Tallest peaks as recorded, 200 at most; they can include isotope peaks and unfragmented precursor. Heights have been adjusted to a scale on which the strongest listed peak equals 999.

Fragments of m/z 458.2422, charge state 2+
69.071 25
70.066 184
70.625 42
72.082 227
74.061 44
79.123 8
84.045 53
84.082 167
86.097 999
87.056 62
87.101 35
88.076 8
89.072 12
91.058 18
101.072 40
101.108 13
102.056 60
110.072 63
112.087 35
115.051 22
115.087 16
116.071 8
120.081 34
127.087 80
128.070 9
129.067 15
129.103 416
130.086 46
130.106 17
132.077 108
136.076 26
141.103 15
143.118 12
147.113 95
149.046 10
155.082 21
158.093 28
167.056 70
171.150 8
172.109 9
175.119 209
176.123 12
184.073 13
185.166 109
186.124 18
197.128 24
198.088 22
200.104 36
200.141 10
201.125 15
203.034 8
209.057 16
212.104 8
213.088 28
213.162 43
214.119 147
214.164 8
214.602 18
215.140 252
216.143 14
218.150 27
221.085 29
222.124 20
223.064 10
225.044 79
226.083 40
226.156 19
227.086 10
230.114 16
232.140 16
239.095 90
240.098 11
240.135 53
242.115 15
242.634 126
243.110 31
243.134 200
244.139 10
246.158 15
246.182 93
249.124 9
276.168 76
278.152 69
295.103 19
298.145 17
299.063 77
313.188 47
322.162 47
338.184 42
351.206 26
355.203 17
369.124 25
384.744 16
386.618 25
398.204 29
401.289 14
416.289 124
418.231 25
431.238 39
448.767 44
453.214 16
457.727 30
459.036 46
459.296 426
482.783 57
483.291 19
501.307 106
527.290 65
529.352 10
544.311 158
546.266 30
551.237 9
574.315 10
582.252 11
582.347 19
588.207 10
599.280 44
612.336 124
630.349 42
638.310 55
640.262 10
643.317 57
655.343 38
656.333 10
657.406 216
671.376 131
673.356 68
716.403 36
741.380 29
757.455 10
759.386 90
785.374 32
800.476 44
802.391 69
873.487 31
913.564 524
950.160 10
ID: IEEPK[+43.0058]EK [likely, 70%]
Fragment ions: 70.066 [Imm-P]; 84.045 [Imm-E-H2O]; 84.082 [Imm-K-NH3]; 86.097 [Imm-L/I]; 87.101 [Imm-L/I isotope]; 101.108 [Imm-K]; 102.056 [Imm-E]; 129.103 [y1-H2O]; 130.086 [y1-NH3]; 130.106 [y1-H2O isotope]; 147.113 [y1]; 215.140 [a2]; 216.143 [a2 isotope]; 243.134 [b2]; 244.139 [b2 isotope]; 398.204 [internal EPK[+43.0058]]; 527.290 [y4-NH3]; 544.311 [y4]; 655.343 [y5-H2O]; 656.333 [y5-NH3]; 673.356 [y5]; 785.374 [y6-NH3]; 802.391 [y6]

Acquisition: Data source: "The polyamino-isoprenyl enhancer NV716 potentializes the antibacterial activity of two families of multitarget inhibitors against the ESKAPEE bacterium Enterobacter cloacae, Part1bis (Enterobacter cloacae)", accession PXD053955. Species: Enterobacter cloacae. Sample conditions: strain: ATCC 23355; material: cell lysate; extract: streptavidin enrichment of click-labelled proteins. Digestion was done with trypsin. Instrument: Q Exactive Plus. These are deconvoluted peaks, so an ion of higher charge, the precursor included, can appear at its 1+ m/z.